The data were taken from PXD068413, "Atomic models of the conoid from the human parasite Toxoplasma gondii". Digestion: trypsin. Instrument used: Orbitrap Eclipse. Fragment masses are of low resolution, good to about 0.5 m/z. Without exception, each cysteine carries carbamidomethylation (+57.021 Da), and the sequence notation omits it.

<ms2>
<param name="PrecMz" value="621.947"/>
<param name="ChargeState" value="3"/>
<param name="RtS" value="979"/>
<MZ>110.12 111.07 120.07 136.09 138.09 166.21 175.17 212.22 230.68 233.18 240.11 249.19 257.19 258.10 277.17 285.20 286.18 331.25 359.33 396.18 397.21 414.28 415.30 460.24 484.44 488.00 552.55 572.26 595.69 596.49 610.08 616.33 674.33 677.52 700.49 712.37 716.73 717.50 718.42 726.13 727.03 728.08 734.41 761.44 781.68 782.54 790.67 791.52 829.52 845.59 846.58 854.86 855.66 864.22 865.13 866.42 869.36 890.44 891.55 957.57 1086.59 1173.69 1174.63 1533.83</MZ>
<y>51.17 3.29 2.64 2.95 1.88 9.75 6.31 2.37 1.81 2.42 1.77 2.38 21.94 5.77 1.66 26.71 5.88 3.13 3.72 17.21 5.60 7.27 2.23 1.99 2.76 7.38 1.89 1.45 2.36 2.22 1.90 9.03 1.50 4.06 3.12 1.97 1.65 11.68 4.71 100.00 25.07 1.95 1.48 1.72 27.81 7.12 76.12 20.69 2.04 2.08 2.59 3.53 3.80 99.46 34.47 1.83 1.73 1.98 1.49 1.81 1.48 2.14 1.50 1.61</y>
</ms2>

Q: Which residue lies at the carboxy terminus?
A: Arginine [R].

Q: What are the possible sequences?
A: HFEPYSEQEQEERR
Chance of being right: 0.99

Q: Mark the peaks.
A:
m/z 726.13: y11++
m/z 864.22: y13++
m/z 790.67: y12++
m/z 110.12: imm. H
m/z 781.68: y12-H2O++
m/z 285.20: b2
m/z 257.19: a2
m/z 396.18: b3-H2O
m/z 717.50: y5
m/z 166.21: y2++
m/z 616.33: prec-H2O+++
m/z 488.00: y7++
m/z 414.28: b3
m/z 175.17: y1
m/z 397.21: b3-H2O isotope
m/z 718.42: y5 isotope
m/z 677.52: y10++
m/z 359.33: y5++
m/z 854.86: y13-H2O++
m/z 331.25: y2
m/z 700.49: y5-NH3
m/z 136.09: imm. Y
m/z 484.44: y11+++
m/z 120.07: imm. F
m/z 846.58: y6
m/z 595.69: y9++
m/z 415.30: b3 isotope
m/z 845.59: b13++
m/z 829.52: y6-NH3
m/z 890.44: b7
m/z 761.44: b6

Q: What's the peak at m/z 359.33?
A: What appears at m/z 359.33 is y5++, namely the last 5 residues (QEERR), charge 2+.

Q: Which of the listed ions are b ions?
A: b2, b3, b6, b7 and b13.

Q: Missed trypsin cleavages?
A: 1 (after R13).